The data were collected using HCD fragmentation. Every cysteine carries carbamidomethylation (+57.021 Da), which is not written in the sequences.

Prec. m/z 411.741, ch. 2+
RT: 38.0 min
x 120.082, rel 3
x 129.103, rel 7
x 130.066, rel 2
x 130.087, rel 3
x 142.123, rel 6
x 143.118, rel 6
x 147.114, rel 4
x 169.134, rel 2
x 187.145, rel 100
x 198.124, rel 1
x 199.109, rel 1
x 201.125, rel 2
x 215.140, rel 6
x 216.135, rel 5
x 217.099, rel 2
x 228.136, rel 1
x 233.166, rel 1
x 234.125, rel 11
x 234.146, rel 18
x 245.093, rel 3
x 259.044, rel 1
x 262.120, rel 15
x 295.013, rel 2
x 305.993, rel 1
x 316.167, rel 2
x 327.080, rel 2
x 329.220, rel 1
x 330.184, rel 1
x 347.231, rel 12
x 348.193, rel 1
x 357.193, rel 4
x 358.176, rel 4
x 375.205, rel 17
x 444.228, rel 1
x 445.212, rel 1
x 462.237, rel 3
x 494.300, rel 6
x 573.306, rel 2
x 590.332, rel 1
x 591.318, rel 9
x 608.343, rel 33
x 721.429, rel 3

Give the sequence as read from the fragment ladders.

The precursor has m/z 411.741 and charge 2+, which gives a neutral mass of 821.467 Da.

y series (read from the C-terminus; start 19.018, water plus a proton):
y1 147.114: +128.096 = K
y2 234.146: +87.032 = S
y3 347.231: +113.085 = L/I
y4 494.300: +147.069 = F
y5 608.343: +114.043 = N
y6 721.429: +113.086 = L/I
Beyond the last y ion, up to the whole peptide (MH+): 101.05 = T

Record: peptide TINFLSK, matched; mass 821.465 Da, calculated. These steps cannot tell L from I.

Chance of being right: 99%
Peak labels:
m/z 120.082: immonium F
m/z 129.103: y1-H2O+
m/z 130.087: y1-NH3+
m/z 147.114: y1+
m/z 187.145: a2+
m/z 201.125: int. LS
m/z 215.140: b2+
m/z 216.135: y2-H2O+
m/z 228.136: int. IN
m/z 234.125: int. NF-CO
m/z 234.146: y2+
m/z 262.120: int. NF
m/z 329.220: y3-H2O+
m/z 330.184: int. FLS-H2O
m/z 347.231: y3+
m/z 348.193: int. FLS
m/z 375.205: int. INF
m/z 462.237: int. NFLS
m/z 494.300: y4+
m/z 590.332: y5-H2O+
m/z 591.318: y5-NH3+
m/z 608.343: y5+
m/z 721.429: y6+